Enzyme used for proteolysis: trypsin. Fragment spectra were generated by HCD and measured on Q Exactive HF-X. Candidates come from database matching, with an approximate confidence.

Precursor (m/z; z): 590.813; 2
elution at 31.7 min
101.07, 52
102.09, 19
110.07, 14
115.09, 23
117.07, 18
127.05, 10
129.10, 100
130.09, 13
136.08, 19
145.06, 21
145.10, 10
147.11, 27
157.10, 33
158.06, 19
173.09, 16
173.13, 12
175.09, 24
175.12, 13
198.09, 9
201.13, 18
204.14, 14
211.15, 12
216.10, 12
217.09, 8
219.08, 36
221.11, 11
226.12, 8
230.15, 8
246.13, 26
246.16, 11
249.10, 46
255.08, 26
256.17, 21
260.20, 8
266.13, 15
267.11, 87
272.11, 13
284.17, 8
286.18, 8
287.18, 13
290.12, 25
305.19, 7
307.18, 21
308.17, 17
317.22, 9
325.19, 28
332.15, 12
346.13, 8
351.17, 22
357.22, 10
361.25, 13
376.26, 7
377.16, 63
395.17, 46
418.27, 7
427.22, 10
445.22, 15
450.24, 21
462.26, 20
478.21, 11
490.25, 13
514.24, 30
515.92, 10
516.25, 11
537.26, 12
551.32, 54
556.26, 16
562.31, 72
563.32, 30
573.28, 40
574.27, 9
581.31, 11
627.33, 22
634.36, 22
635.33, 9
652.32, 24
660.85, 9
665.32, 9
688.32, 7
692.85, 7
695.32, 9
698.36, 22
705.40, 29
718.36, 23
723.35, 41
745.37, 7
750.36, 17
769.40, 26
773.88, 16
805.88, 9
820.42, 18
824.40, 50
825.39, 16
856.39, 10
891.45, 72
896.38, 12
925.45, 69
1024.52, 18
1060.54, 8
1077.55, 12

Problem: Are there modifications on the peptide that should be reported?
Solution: The answer is no.

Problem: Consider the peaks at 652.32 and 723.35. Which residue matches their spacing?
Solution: Gap 71.03: alanine (A), residue mass 71.04.

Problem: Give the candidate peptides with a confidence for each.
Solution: GVVTTANYEAR
Reliability: 0.99

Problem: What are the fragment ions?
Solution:
175.12  y1
246.16  y2
652.32  y5
723.35  y6
824.40  y7
925.45  y8
1024.52  y9
157.10  b2
256.17  b3
357.22  b4
129.10  a2
136.08  imm(Y)
Looks chimeric with: GSQDDKGPAM(ox)AALYGM(ox)K, 3+, precursor 591.28. Ions: b2 145.06, y1 147.11, y3 351.17, y4 514.24, y5 627.33, y6 698.36, y7 769.40, b9 856.39